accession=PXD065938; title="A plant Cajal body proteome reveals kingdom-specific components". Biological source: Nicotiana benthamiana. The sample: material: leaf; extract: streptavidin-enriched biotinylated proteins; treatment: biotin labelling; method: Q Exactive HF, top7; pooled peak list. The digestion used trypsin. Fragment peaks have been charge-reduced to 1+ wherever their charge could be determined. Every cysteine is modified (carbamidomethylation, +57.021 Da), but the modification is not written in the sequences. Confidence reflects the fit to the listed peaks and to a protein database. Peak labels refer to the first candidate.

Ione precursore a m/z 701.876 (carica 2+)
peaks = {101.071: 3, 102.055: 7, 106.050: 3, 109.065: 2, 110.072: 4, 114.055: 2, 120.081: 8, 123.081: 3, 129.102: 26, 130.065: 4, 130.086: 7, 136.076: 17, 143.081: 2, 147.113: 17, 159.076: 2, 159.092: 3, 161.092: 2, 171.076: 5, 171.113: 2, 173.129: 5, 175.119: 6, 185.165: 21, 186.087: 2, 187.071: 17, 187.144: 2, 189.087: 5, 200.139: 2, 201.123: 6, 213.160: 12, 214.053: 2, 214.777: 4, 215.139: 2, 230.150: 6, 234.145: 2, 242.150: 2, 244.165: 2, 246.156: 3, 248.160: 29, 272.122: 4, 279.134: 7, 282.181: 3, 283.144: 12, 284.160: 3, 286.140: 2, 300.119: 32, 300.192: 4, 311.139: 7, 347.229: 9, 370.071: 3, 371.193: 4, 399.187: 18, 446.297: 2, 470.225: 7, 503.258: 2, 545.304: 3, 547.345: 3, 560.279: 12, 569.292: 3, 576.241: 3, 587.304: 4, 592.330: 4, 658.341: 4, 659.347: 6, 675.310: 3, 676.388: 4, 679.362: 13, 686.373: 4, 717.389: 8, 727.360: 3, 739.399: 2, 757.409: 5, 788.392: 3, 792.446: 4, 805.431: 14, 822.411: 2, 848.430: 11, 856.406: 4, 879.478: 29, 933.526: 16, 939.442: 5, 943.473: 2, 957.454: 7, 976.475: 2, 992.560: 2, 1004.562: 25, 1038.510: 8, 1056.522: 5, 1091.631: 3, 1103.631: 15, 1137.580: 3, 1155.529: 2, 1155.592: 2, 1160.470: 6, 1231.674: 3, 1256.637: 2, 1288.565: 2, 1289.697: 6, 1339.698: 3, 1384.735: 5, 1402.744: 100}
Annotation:
- 147.11: y1
- 248.16: y2
- 347.23: y3
- 446.30: y4
- 547.35: y5
- 676.39: y6
- 805.43: y7
- 933.53: y8
- 1004.56: y9
- 1103.63: y10
- 1289.70: y12
- 114.06: b1
- 171.08: b2
- 300.12: b3
- 399.19: b4
- 470.23: b5
- 727.36: b7
- 856.41: b8
- 957.45: b9
- 1056.52: b10
- 1155.59: b11
- 1256.64: b12
- 129.10: y1-H2O
- 130.09: y1-NH3
- 230.15: y2-H2O
- 939.44: b9-H2O
- 1038.51: b10-H2O
- 1137.58: b11-H2O
- 569.29: b11-H2O++
- 143.08: a2
- 272.12: a3
- 371.19: a4
- 1402.74: precursor
- 282.18: int TVV-H2O
- 286.14: int GEV
- 300.19: int TVV
- 102.06: immonium E
Candidate: [Acetyl]-AGEVAKEETVVTK
Estimated probability: 99%
Runners-up: nothing close
Molecular formula: C60H103N15O23 | Intensity explained: 55% | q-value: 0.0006 | Stretches of unproven order: none